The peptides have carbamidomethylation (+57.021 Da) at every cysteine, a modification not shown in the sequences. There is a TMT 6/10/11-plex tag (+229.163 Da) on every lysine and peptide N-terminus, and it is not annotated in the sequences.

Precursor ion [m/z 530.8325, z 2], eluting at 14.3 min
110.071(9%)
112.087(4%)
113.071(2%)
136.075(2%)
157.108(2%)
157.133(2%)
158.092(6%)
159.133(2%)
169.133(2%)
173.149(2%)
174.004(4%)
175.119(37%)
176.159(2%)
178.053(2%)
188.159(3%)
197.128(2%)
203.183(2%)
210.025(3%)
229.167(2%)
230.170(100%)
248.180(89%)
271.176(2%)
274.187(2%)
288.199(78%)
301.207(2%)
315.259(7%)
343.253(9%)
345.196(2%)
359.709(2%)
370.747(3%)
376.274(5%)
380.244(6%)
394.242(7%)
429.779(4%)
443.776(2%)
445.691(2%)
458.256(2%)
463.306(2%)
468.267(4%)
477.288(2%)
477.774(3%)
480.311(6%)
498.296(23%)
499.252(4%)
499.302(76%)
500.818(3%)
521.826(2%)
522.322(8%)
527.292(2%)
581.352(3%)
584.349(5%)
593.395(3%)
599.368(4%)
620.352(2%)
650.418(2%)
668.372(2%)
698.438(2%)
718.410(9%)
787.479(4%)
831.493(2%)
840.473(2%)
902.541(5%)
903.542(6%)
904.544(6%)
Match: IHIGHVR
Reliability: 99%
Chemical formula: C45[13C]4H82N15[15N]O10; Calculated mass: 1059.6504 Da; Mass error: +0.0 ppm; Neutral mass: 1059.650 Da; Order not shown by the fragments: none
Labelled peaks:
110.071,imm. H
112.087,imm. R-NH3
157.108,y1-H2O
158.092,y1-NH3
175.119,y1
230.170,intact tag
274.187,y2
315.259,a1
343.253,b1
359.709,y6++
394.242,b5++
443.776,b6++
468.267,y4
480.311,b2
521.826,p-H2O++
522.322,p-NH3++
581.352,y5
593.395,b3
650.418,b4
718.410,y6
787.479,b5

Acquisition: Source organism: Oceanidesulfovibrio marinus. A sulfate-reducing bacterium isolated from deep-sea cold seep sediment was grown in sulfate-reducing medium with different added sulfur sources (sulfate, thiosulfate, sulfite, sulfide) or incubated in situ at a cold seep versus the laboratory, and its proteome was compared by TMT-labelled quantitative proteomics. The runs are high-pH reverse-phase fractions of a pooled TMT-labelled peptide mixture. Sample conditions: run type: fraction series; strain: CS1; material: cells. Digest: trypsin. The instrument was Q Exactive Plus, and the fragmentation method was HCD.